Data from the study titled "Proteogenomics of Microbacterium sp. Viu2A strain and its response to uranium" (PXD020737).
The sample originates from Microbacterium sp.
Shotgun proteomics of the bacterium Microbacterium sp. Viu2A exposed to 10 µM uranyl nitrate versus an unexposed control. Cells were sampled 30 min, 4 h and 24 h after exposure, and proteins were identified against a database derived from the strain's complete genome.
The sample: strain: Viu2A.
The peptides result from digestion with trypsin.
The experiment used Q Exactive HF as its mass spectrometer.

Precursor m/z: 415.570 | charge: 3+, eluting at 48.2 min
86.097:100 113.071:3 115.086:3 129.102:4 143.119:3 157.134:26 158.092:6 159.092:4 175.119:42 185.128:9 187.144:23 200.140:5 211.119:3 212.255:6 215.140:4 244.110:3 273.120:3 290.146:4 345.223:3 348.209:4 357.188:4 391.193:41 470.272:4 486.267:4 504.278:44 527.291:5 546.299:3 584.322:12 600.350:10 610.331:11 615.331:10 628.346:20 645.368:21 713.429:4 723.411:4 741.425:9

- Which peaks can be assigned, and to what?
  175.119: y1 +R; 290.146: y2 +D; 391.193: y3 +T; 504.278: y4 +L; 357.188: b3 +ARE; 470.272: b4 +I; 527.291: b5 +G; 628.346: b6 +T; 741.425: b7 +I; 158.092: y1-NH3; 273.120: y2-NH3; 486.267: y4-H2O; 211.119: b2-NH3; 610.331: b6-H2O; 723.411: b7-H2O; 600.350: a6; 713.429: a7; 187.144: int TI-CO; 215.140: int TI; 86.097: imm. L/I

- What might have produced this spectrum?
  AREIGTILTDR
Probability correct: 0.99
Could also be: -

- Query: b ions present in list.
  b3, b4, b5, b6 and b7.

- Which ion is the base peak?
  mz=86.097; ion=imm. L/I; description=the immonium ion of leucine or isoleucine

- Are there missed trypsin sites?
  Missed sites: 1, after R2.

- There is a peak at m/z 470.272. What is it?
  m/z 470.272 is b4: the first 4 residues (AREI), charge 1+.